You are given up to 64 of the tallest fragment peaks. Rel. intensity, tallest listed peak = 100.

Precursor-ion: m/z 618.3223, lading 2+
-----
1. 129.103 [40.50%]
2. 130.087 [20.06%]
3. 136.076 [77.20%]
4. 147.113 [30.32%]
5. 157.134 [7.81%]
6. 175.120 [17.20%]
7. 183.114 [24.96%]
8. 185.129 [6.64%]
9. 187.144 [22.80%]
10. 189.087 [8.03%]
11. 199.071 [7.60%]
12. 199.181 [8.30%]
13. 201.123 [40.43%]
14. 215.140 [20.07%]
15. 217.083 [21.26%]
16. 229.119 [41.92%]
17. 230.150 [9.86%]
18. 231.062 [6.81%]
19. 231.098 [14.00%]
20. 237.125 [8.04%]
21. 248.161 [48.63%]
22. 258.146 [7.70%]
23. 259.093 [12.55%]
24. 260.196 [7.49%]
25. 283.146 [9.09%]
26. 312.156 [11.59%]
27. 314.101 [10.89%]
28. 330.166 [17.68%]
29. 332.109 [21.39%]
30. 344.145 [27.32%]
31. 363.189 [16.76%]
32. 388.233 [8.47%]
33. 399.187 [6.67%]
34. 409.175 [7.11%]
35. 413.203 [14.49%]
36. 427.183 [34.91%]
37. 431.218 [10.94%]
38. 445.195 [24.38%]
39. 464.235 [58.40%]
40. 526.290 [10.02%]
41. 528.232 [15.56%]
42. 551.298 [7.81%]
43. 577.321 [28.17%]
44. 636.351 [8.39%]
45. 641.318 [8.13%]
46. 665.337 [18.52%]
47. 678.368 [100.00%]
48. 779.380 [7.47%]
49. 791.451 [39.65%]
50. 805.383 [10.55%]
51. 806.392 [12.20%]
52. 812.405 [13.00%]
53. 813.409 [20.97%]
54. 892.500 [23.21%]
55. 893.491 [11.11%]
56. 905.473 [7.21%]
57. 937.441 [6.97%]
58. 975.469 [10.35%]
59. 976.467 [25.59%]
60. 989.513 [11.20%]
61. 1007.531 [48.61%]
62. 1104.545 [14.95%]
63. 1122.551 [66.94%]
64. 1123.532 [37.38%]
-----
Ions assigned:
147.113  y1 +K
248.161  y2 +T
363.189  y3 +D
464.235  y4 +T
577.321  y5 +I
678.368  y6 +T
791.451  y7 +I
892.500  y8 +T
1007.531  y9 +D
1122.551  y10 +D
229.119  b2 +ID
344.145  b3 +D
445.195  b4 +T
129.103  y1-18
130.087  y1-17
230.150  y2-18
989.513  y9-18
1104.545  y10-18
427.183  b4-18
641.318  b6-18
201.123  a2
187.144  internal-TI-28
189.087  internal-DT-28
199.071  internal-DT-18
215.140  internal-TI
217.083  internal-DT
231.062  internal-DD
312.156  internal-DTI-18
314.101  internal-DDT-18
330.166  internal-DTI
332.109  internal-DDT
431.218  internal-DTIT
Possible sequences:
#1 IDDTITITDTK (secure, 99%)
Modifications: none | Molecular formula: C52H90N12O22 | Share of listed intensity explained: 66% | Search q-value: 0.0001
Further peaks fit a co-eluting peptide: EEYFNYVNR (2+, m/z 617.28): y1 175.120, b2 259.093, y3 388.233, y4 551.298, y5 665.337, y6 812.405, y7 975.469

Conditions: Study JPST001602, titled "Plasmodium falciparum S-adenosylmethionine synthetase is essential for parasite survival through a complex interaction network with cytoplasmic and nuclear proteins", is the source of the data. The sample: organism: Plasmodium falciparum; strain: NF54; extract: streptavidin pull-down of biotinylated proteins; method: nanoLC-MS/MS Orbitrap Exploris 480 DDA positive mode. Digestion of the proteins employed trypsin. Precursor fragmentation: HCD.